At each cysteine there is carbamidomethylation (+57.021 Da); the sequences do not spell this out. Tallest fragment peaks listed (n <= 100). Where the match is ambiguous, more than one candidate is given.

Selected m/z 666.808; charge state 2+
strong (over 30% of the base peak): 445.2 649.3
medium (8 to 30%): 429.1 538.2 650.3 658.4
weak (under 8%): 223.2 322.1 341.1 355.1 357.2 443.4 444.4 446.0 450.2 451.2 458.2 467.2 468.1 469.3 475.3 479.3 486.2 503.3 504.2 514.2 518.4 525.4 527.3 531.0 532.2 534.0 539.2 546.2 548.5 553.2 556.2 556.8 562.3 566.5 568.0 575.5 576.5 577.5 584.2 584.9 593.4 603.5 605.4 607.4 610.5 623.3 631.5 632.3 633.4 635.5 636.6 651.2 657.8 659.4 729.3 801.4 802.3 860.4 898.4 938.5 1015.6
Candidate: APEHHNDHKTF
Probability: 90%
Elemental formula: C58H81N19O18
Calculated monoisotopic mass: 1331.6007 Da
Matched intensity: 4%
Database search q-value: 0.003
Protein: Cytoplasmic aconitate hydratase (ACO1, P21399)
Location: 405-415
Protein's organism: Homo sapiens
Precursor neutral mass: 1331.601 Da
Cleavage: one end was not made by the enzyme
Order taken from the database: P2-E3, H4-D7, H8-F11
Ions assigned: {"y8²⁺": 518.4, "y10²⁺": 631.5, "parent-H2O²⁺": 657.8, "b7": 801.4}

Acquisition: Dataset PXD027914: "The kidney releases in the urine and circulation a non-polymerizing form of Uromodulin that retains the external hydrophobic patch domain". Sample source (organism): Homo sapiens. Experimental condition: method: Orbitrap Fusion Lumos, chymotrypsin digest, CID. Digest: chymotrypsin. Fragmentation by CID. Low-resolution MS/MS; allow 0.5 m/z on fragment masses.